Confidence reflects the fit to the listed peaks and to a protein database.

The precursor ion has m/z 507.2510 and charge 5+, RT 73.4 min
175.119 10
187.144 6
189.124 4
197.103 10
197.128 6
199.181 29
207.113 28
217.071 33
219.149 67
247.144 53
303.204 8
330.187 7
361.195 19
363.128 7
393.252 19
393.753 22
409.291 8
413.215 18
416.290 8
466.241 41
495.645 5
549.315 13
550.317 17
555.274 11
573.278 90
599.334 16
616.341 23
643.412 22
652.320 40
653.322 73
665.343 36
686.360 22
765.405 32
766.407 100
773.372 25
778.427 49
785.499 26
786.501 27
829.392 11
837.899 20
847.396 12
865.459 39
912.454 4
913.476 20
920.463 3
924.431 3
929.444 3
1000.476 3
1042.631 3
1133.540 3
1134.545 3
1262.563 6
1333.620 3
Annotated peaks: 413.215: y_3 +HEK, 207.113: y_3^2+, 847.396: y_7, 773.372: y_12^2+, 837.899: y_13^2+ +E, 361.195: b_3 +GRF, 573.278: b_5 +PD, 686.360: b_6 +L, 829.392: y_7-18, 197.103: b_2-17, 555.274: b_5-18, 920.463: b_16-18^2+
Hits:
#1 GRFPDLTAELQRWDTAFDHEK	90%
Precursor mass error: -0.3 ppm
Matched intensity: 23%
Species: Mus musculus
Stretches of unproven order: G1-F3, P4-D5, T7-A8, L10-D14, T15-D18, H19-K21

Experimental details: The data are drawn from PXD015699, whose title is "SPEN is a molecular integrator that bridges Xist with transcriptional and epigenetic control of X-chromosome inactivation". Species: Mus musculus. Experimental condition: material: nuclear extract; extract: GFP-trap immunoprecipitate. enzyme=trypsin. Instrument = Q Exactive HF-X; fragmentation = HCD.